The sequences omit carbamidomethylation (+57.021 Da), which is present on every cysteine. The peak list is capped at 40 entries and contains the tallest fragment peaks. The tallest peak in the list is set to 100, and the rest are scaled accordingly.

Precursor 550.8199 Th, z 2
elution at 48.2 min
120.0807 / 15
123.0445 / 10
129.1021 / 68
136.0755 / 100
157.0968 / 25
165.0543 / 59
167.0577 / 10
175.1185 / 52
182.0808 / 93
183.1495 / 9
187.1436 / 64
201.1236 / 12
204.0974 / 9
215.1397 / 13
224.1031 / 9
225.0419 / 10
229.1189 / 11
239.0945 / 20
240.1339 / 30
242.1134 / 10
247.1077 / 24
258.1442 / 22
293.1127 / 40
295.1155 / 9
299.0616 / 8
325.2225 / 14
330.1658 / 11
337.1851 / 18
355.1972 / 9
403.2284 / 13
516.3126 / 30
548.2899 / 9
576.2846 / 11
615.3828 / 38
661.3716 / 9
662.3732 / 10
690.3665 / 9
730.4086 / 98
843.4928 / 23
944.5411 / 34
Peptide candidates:
  GVTIDVLIDR [0.99]
Formula: C48H85N13O16; Matched intensity: 51%; Bond coverage: 7 of 9; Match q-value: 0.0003; Precursor neutral mass: 1099.625 Da
Fragment annotation: 175.1185 y(1)+ | 403.2284 y(3)+ | 516.3126 y(4)+ | 615.3828 y(5)+ | 730.4086 y(6)+ | 843.4928 y(7)+ | 944.5411 y(8)+ | 157.0968 b(2)+ | 258.1442 b(3)+ | 240.1339 b(3)-H2O+ | 129.1021 a(2)+ | 187.1436 int TI-CO | 201.1236 int VT | 215.1397 int TI | 229.1189 int ID | 330.1658 int TID

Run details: The proteins were cleaved with trypsin. The instrument was Q Exactive, and the fragmentation method was HCD.